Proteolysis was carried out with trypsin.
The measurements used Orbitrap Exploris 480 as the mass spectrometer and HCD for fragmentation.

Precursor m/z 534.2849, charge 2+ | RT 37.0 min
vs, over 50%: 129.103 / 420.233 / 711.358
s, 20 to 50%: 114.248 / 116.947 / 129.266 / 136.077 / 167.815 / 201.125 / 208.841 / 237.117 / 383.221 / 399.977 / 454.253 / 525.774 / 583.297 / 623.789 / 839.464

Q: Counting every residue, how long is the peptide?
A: 9 residues.

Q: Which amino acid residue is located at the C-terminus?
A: R = arginine.

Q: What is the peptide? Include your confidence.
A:
1. DIKQEAAHR [99%]

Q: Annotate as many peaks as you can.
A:
y7^2+	420.23
y6	711.36
y4	454.25
y5	583.30
y7	839.46
a2	201.13
precursor-NH3^2+	525.77
y3	383.22

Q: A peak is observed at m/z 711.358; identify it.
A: The m/z 711.358 peak is y6, meaning the last 6 residues (QEAAHR), charge 1+.